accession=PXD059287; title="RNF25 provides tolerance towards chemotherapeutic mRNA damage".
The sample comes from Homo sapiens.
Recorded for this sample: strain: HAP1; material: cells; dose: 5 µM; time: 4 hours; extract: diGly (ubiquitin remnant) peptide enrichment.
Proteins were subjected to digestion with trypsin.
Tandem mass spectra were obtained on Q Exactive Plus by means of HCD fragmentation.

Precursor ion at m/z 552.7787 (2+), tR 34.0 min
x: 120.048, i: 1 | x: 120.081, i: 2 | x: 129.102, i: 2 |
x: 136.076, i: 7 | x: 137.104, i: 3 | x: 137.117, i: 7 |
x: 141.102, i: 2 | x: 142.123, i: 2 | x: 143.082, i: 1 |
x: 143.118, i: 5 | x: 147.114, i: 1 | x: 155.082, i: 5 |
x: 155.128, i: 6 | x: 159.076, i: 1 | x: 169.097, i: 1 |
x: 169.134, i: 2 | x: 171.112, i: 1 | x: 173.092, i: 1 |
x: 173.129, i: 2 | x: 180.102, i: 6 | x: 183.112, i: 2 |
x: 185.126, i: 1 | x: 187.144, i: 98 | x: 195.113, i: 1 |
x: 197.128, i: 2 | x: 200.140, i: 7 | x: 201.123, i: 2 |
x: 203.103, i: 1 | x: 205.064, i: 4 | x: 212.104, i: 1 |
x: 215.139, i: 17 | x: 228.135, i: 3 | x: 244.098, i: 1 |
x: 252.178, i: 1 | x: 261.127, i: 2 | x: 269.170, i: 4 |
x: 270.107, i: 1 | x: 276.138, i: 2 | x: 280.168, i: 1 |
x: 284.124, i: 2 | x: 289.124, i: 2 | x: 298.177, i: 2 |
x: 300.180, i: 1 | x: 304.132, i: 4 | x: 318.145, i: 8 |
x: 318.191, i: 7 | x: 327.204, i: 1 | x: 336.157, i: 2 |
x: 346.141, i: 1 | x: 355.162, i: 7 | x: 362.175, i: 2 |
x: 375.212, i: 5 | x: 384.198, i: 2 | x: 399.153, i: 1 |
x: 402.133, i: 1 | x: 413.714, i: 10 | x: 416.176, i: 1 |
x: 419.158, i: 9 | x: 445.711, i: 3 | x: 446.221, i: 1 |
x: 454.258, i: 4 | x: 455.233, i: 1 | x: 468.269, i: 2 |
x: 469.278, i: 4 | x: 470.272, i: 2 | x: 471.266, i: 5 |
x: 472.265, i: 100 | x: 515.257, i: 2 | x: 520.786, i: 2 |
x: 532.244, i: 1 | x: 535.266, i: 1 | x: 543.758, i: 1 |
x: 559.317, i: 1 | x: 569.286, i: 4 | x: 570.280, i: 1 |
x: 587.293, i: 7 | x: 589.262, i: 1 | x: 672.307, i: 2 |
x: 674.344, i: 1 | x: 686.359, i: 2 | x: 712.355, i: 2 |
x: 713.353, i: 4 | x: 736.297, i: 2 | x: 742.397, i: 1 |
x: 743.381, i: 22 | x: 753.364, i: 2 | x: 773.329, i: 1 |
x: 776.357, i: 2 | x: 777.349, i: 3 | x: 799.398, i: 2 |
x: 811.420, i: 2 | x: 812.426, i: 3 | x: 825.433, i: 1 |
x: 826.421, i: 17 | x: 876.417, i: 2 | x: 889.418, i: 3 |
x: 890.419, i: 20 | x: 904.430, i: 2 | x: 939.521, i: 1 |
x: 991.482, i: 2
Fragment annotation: y1 at 155.128 | y2 at 318.191 | y3 at 375.212 | y4 at 472.265 | y5 at 587.293 | y6 at 686.359 | y7 at 743.381 | y8 at 890.419 | y8²⁺ at 445.711 | b2 at 215.139 | b3 at 362.175 | y1-H2O at 137.117 | y2-H2O at 300.180 | y4-H2O at 454.258 | y5-H2O at 569.286 | y8-CH4SO at 826.421 | y8-CH4SO²⁺ at 413.714 | b2-H2O at 197.128 | b3-CH4SO at 298.177 | a2 at 187.144 | PG internal at 155.082 | M(ox)G internal at 205.064 | LM(ox) internal at 261.127 | DPG internal at 270.107 | M(ox)GV internal at 304.132 | PGY internal at 318.145 | M(ox)GVD internal at 419.158 | immonium Y at 136.076
Plausible peptides:
1) TLM(ox)GVDPGYK(+8) (99%)
Elemental formula: C42[13C]6H77N9[15N]2O16S
Precursor error: +1.4 ppm
Explained intensity: 72%
Backbone bonds with an ion: 8 of 9
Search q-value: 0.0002